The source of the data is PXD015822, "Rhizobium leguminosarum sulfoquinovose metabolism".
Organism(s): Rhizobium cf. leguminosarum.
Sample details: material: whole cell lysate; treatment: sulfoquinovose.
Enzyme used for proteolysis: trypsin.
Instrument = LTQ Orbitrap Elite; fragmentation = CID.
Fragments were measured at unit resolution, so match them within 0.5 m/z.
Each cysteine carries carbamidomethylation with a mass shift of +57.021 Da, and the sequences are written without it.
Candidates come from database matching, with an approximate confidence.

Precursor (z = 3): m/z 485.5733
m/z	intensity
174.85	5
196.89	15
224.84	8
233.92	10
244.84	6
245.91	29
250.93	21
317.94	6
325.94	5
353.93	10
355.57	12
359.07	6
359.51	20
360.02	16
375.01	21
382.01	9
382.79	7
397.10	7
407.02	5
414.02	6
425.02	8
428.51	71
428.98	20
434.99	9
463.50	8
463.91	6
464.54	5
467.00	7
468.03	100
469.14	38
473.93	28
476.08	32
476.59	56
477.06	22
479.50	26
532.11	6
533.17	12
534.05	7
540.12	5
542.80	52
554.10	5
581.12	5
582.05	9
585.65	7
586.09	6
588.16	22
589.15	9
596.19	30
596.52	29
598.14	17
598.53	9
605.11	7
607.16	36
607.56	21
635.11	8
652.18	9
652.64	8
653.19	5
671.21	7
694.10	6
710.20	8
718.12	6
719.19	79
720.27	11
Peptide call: QLEDIHMNVEAR (firm, 99%)
Modifications: none
Monoisotopic mass: 1453.6984 Da
Precursor error: -0.2 ppm
Share of listed intensity explained: 49%
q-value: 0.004
Precursor neutral mass: 1453.698 Da
Residues the ladder does not order: Q1-L2, D4-I5, N8-V9, A11-R12
Annotation: y2 = 245.91 | y3 = 375.01 | y7++ = 428.51 | b4-H2O = 468.03 | b4-H2O isotope = 469.14 | p-H2O+++ = 479.50 | y9++ = 542.80 | b5-H2O = 581.12 | y5 = 588.16 | y5 isotope = 589.15 | b10-H2O++ = 596.19 | b10++ = 605.11 | y10++ = 607.16 | y6 = 719.19 | y6 isotope = 720.27